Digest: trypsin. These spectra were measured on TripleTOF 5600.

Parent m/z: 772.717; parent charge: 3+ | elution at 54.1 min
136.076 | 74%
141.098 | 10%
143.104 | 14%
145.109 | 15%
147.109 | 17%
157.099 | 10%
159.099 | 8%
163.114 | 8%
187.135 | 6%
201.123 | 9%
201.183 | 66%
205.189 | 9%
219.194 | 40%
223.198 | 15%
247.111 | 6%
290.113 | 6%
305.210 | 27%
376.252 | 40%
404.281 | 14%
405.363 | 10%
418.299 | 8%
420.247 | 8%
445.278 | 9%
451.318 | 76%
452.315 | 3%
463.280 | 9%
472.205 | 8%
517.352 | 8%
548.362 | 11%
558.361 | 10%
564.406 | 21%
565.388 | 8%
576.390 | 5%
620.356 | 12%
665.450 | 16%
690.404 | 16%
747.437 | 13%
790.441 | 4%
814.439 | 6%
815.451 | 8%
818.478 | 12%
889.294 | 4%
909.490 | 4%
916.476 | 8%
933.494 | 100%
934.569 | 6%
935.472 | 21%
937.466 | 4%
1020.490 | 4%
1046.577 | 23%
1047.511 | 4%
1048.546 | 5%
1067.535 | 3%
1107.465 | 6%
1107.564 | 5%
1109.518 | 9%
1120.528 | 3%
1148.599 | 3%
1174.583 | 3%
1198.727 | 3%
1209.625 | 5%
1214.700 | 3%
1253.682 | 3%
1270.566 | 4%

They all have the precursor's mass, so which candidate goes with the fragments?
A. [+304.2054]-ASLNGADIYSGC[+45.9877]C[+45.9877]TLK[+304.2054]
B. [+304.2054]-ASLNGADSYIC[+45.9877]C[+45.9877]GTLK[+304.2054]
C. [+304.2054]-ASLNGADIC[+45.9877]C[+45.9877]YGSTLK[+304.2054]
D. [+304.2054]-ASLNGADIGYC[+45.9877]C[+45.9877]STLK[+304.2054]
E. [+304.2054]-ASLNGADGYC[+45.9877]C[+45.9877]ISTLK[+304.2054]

A - [+304.2054]-ASLNGADIYSGC[+45.9877]C[+45.9877]TLK[+304.2054].

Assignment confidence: secure, 99%
Annotation: 451.318 -> y1 +K[+304.2054]; 564.406 -> y2 +L; 665.450 -> y3 +T; 814.439 -> y4 +C[+45.9877]; 1270.566 -> y8; 376.252 -> b1 +[+304.2054]-A; 463.280 -> b2 +S; 690.404 -> b4 +LN; 747.437 -> b5 +G; 818.478 -> b6 +A; 933.494 -> b7 +D; 1046.577 -> b8 +I; 1209.625 -> b9 +Y; 445.278 -> b2-H2O; 558.361 -> b3-H2O; 916.476 -> b7-NH3; 548.362 -> a3; 201.123 -> SL internal; 136.076 -> imm(Y); 305.210 -> intact tag